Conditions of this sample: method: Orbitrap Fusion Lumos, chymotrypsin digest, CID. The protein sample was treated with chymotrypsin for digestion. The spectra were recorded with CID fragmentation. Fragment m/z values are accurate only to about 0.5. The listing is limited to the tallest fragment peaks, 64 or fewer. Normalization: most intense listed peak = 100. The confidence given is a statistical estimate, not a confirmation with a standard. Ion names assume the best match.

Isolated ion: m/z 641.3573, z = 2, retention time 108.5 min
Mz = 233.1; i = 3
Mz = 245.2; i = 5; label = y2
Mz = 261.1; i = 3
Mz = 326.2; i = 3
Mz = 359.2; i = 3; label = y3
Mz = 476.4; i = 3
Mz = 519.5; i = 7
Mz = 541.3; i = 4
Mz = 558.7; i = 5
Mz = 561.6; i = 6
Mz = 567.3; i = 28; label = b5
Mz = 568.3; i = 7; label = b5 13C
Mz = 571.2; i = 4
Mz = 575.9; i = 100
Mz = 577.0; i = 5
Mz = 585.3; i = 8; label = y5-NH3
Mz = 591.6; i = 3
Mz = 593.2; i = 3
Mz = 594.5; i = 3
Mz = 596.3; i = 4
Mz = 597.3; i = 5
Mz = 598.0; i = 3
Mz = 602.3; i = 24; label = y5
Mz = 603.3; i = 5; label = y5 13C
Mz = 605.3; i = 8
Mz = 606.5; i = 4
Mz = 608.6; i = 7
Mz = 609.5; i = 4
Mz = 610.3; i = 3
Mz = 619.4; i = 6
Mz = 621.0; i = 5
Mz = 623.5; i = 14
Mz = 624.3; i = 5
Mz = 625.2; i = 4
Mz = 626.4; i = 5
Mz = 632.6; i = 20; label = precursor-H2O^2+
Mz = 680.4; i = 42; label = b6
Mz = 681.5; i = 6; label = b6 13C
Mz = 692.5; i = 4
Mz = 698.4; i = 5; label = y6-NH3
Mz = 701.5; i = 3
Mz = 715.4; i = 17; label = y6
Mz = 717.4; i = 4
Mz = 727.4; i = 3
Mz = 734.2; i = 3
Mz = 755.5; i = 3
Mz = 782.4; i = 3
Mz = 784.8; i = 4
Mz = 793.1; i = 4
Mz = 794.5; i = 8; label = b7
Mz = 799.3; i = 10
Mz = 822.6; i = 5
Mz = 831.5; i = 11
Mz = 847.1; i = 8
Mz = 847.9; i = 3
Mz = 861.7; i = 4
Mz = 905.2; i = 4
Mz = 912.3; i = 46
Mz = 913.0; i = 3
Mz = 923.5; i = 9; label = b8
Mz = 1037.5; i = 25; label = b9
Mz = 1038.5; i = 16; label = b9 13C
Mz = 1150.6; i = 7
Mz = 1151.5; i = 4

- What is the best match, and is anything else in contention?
  LPQEVLNENLL (confidence 0.99)

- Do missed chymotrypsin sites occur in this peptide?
  2 missed, following L6 and L10.